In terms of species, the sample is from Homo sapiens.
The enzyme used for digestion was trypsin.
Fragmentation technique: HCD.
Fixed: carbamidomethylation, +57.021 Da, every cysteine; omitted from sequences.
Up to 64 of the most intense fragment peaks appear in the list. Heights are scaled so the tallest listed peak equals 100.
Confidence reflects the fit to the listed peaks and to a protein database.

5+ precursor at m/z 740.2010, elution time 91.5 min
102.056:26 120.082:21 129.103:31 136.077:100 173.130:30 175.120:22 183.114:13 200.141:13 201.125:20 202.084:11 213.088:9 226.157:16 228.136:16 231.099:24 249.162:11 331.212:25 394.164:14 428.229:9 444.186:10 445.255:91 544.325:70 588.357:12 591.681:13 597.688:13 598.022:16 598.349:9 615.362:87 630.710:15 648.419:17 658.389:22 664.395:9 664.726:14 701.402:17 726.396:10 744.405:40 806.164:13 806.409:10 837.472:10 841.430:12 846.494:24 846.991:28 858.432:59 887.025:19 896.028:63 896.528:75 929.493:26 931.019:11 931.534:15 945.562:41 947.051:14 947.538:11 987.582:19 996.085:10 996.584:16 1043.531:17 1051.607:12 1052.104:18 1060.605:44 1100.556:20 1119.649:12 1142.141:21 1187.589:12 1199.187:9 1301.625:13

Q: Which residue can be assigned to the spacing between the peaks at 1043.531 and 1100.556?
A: Gap of 57.025 observed, consistent with residue mass 57.021 for glycine (G).

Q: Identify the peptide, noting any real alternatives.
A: KPPPSKEELLKLTETVVTEYLNSGNANEAVNGVR
Confidence in the match: very strong, 99%
Alternative assignments: none in contention

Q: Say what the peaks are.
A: E immonium 102.056; Y immonium 136.077; internal TV-CO 173.130; y1 175.120; internal TV-H2O 183.114; internal LN-CO 200.141; internal TV 201.125; internal NS 202.084; internal TE-H2O 213.088; b2 226.157; internal LN 228.136; internal TE 231.099; y3 331.212; internal TEY 394.164; y4-NH3 428.229; y4 445.255; y5 544.325; b16+++ 597.688; b16+++ iso1 598.022; y6 615.362; b17+++ 630.710; b18+++ 664.395; b18+++ iso1 664.726; y7-H2O 726.396; y7 744.405; b22+++ 837.472; y8-NH3 841.430; b15++ 846.494; b15++ iso1 846.991; b16-H2O++ 887.025; b16++ 896.028; b16++ iso1 896.528; y9 929.493; b17++ 945.562; b18-NH3++ 987.582; b18++ 996.085; b18++ iso1 996.584; y10 1043.531; b19-H2O++ 1051.607; b19-NH3++ 1052.104; b19++ 1060.605; y11 1100.556; b10 1119.649; b20++ 1142.141; y12 1187.589; y13 1301.625